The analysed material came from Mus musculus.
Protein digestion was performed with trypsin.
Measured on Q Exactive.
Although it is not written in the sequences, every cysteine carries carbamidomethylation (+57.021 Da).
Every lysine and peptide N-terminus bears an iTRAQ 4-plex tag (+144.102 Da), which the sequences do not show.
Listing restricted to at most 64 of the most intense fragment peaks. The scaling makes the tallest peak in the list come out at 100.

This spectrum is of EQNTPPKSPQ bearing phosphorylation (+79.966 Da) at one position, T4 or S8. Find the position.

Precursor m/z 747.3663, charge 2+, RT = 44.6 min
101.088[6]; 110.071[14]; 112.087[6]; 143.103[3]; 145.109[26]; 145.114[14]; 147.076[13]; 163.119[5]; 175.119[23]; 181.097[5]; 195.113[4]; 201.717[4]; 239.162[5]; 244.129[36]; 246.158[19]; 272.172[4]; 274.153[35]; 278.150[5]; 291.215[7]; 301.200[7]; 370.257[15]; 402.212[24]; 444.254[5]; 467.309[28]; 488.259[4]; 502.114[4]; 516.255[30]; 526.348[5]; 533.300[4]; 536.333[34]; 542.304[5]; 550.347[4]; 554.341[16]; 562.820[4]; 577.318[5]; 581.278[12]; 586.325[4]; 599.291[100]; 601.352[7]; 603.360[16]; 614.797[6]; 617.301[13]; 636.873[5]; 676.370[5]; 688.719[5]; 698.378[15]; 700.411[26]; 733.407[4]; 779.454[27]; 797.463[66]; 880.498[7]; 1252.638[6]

y4+ at 603.360, y5+ at 700.411 and y6+ at 797.463 can be matched with the modification on T4, but not with it on S8. The modified site is T4, giving EQNT(+79.97)PPKSPQ.

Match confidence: 0.90
Could also be: EQNTPPKS(+79.97)PQ (prob. 0.05)
Annotated peaks (top candidate):
145.109	whole tag
147.076	y1+
195.113	PP internal
244.129	y2+
246.158	a1+
274.153	b1+
370.257	PK internal
402.212	b2+
467.309	PPK internal
488.259	a3+
516.255	b3+
533.300	b7-H3PO4++
554.341	PPKS internal
599.291	b4-H3PO4+
603.360	y4+
698.378	prec-H3PO4++
700.411	y5+
779.454	y6-H2O+
797.463	y6+
880.498	y7-H3PO4+